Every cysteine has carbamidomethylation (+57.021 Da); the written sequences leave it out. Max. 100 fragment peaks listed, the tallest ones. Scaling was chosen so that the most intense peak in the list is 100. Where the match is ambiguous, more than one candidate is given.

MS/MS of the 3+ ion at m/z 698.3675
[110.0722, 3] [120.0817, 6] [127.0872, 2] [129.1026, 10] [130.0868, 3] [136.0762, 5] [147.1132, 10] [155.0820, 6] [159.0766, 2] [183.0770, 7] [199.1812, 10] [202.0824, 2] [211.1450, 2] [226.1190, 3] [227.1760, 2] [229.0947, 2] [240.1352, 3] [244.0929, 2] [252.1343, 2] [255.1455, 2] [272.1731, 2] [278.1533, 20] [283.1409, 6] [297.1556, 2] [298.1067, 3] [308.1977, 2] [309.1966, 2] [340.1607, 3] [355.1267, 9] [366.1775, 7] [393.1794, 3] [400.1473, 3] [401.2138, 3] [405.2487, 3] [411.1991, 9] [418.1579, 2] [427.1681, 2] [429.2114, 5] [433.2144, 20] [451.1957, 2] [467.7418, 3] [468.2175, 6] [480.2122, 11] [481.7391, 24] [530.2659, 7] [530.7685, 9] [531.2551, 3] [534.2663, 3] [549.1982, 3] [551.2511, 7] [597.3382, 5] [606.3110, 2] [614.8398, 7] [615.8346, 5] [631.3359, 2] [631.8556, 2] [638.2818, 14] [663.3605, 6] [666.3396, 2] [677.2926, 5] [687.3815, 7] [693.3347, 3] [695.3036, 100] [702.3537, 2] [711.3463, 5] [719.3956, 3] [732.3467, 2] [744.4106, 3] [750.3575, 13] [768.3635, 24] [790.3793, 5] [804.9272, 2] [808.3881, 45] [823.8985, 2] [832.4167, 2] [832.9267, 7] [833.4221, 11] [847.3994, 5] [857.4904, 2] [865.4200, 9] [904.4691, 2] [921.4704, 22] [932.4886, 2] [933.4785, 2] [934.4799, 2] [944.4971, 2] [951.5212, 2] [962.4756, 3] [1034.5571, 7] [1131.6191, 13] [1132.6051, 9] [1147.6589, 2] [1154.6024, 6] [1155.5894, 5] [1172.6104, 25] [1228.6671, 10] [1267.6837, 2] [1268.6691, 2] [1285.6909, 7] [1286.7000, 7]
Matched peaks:
147.11 y1
278.15 y2
393.18 y3
480.21 y4
551.25 y5
638.28 y6
695.30 y7
808.39 y8
921.47 y9
1034.56 y10
1131.62 y11
1228.67 y12
614.84 y12++
663.36 y13++
229.09 b4
429.21 b6
711.35 b10
768.36 b11
865.42 b12
962.48 b13
1172.61 b15
1285.69 b16
129.10 y1-H2O
130.09 y1-NH3
677.29 y7-H2O
790.38 y8-H2O
411.20 b6-H2O
468.22 b7-H2O
693.33 b10-H2O
750.36 b11-H2O
847.40 b12-H2O
1154.60 b15-H2O
1267.68 b16-H2O
401.21 a6
934.48 a13
127.09 int GP-CO
155.08 int GP
159.08 int SA
199.18 int LL-CO
202.08 int GGS
211.15 int PL
226.12 int PGA
227.18 int LL
252.13 int GPP
283.14 int GPGA
308.20 int PPL
405.25 int PPPL
1286.70 b16 isotope
What it could be: {"GGGGSLGPGAGPPPLLLGSASDMK": 0.99}
PTMs: none
Monoisotopic mass: 2092.0623 Da
Measured neutral mass: 2092.081 Da
Order not shown by the fragments: S5-L6, G7-A10

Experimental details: Sample species: Homo sapiens. How were the ions fragmented? By HCD.